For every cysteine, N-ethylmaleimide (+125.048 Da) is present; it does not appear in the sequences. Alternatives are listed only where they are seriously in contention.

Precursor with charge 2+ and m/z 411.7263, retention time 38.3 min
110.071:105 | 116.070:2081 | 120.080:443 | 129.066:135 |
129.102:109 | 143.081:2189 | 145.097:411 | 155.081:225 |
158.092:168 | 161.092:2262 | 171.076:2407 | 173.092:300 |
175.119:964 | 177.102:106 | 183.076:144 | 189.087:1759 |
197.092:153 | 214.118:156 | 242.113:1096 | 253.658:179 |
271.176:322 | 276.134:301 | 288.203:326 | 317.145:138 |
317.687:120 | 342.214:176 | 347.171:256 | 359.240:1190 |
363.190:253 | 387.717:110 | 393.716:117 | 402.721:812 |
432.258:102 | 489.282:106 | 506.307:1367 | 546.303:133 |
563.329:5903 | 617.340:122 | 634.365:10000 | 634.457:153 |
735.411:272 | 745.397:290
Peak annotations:
175.12  y1 +R
288.20  y2 +L
359.24  y3 +A
506.31  y4 +F
253.66  y4(2+)
563.33  y5 +G
634.37  y6 +A
317.69  y6(2+)
735.41  y7 +T
189.09  b2 +ST
317.15  b4 +AG
158.09  y1-NH3
271.18  y2-NH3
342.21  y3-NH3
489.28  y4-NH3
546.30  y5-NH3
617.34  y6-NH3
171.08  b2-H2O
242.11  b3-H2O
161.09  a2
402.72  prec-H2O(2+)
129.07  int. AG
145.10  int. TA-CO
155.08  int. TA-H2O
173.09  int. TA
276.13  int. AGF
347.17  int. AGFA
120.08  Imm-F
Proposed sequence: STAGFALR (prob. 99%)
Chemical formula: C36H59N11O11
Matched intensity: 84%
Observed mass: 821.438 Da
Order taken from the database: none

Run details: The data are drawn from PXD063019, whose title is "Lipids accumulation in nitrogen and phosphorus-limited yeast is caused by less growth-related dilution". Species listed for the study: Yarrowia lipolytica and Rhodotorula toruloides. Conditions of this sample: strain: IFO0880; material: cells; method: label-free data-dependent acquisition, Orbitrap Fusion Lumos. Proteolytic enzyme: trypsin. The experiment used HCD for fragmentation.